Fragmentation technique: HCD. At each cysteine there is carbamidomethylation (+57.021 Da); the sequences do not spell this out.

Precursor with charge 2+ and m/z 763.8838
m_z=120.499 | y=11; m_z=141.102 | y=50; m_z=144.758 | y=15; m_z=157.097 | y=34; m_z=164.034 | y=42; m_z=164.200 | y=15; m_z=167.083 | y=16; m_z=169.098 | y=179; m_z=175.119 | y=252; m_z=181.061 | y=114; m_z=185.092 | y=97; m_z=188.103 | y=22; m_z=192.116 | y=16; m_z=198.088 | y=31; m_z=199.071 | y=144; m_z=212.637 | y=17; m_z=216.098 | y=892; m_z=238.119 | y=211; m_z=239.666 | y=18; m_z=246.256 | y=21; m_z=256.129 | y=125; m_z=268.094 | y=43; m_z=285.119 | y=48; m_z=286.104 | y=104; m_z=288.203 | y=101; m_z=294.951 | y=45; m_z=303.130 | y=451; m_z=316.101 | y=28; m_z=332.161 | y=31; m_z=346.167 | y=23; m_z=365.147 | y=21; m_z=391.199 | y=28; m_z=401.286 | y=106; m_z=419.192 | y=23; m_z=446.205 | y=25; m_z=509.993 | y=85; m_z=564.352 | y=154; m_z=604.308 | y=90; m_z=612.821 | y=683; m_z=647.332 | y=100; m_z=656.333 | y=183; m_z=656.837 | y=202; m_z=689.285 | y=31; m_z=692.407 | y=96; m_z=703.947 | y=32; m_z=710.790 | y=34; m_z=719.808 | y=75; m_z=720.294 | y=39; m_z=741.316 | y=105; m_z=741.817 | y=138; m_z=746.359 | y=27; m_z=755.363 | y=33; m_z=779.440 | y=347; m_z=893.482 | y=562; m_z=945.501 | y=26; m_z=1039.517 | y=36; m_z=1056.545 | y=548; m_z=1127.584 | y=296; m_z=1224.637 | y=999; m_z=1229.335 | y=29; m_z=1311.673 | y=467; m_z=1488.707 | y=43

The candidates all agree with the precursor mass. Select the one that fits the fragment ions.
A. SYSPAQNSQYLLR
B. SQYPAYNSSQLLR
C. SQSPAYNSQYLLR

The answer is SQSPAYNSQYLLR, option C. Matching the b and y ions to the spectrum gives 7 for A, 6 for B and 15 for C.

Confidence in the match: very strong
Labelled peaks: 1224.637 (y(10)), 216.098 (b(2)), 612.821 (y(10)++), 893.482 (y(7)), 1056.545 (y(8)), 1311.673 (y(11)), 303.130 (b(3)), 779.440 (y(6)), 1127.584 (y(9)), 175.119 (y(1)), 238.119 (int. SPA-H2O), 656.837 (y(11)++ iso1), 656.333 (y(11)++), 169.098 (int. PA), 564.352 (y(4)), 199.071 (b(2)-NH3), 256.129 (int. SPA), 401.286 (y(3)), 286.104 (b(3)-NH3), 288.203 (y(2)), 647.332 (y(11)-H2O++), 185.092 (int. SP), 692.407 (y(5)), 604.308 (y(10)-NH3++), 141.102 (int. PA-CO), 285.119 (b(3)-H2O), 1039.517 (y(8)-NH3), 157.097 (int. SP-CO), 755.363 (parent-NH3++), 198.088 (b(2)-H2O), 332.161 (int. PAY), 446.205 (int. PAYN), 419.192 (int. SPAY), 188.103 (a(2)), 365.147 (int. YNS), 167.083 (int. SP-H2O)